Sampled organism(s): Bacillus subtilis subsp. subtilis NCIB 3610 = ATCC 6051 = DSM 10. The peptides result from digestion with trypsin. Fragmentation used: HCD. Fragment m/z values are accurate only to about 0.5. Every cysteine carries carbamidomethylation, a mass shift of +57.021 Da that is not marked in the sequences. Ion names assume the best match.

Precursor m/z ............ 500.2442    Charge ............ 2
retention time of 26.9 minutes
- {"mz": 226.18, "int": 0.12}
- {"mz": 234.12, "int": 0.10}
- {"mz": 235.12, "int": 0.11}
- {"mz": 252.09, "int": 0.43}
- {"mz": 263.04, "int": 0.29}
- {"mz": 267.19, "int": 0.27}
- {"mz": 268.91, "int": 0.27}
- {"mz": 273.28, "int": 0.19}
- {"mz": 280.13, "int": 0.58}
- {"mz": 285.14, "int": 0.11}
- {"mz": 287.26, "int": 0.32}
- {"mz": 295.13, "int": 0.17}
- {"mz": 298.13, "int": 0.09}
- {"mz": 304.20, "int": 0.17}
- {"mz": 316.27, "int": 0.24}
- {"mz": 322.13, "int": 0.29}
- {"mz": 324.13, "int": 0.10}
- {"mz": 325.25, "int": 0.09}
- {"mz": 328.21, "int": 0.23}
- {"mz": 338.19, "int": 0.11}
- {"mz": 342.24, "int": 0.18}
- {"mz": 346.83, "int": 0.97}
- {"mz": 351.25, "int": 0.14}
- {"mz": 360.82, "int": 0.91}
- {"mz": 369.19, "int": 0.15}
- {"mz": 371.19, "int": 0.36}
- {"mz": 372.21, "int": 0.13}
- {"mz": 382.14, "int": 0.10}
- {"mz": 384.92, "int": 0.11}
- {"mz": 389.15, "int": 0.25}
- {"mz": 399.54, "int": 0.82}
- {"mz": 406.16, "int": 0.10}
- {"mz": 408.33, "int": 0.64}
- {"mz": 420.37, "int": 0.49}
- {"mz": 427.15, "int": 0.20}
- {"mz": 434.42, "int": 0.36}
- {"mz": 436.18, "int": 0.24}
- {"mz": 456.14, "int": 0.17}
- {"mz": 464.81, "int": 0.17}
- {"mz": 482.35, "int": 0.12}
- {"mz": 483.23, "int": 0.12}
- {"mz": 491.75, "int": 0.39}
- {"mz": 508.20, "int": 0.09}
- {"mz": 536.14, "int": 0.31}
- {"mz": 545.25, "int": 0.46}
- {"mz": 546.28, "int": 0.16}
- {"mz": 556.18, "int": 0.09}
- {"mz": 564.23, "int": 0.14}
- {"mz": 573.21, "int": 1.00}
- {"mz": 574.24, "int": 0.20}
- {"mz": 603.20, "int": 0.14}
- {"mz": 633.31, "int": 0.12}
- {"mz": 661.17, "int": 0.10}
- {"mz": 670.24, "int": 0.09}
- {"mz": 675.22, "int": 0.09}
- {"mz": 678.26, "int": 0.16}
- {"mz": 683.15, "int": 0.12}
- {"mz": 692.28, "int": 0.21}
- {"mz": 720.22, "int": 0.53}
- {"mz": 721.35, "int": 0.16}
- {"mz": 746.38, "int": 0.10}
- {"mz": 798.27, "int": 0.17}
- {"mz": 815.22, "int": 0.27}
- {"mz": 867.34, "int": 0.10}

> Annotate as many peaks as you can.
280.13: y2, 427.15: y3, 564.23: y4, 678.26: y5, 815.22: y6, 408.33: y6²⁺, 464.81: y7²⁺, 322.13: b3, 436.18: b4, 573.21: b5, 287.26: b5²⁺, 720.22: b6, 360.82: b6²⁺, 867.34: b7, 263.04: y2-NH3, 661.17: y5-NH3, 798.27: y6-NH3, 304.20: b3-H2O, 556.18: b5-NH3, 574.24: b5 M+1, 721.35: b6 M+1

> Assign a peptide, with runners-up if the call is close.
1) ALHNHFFN - 0.99

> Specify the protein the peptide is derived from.
Uncharacterized protein YqxJ (yqxJ, P24809), residues 113 to 120.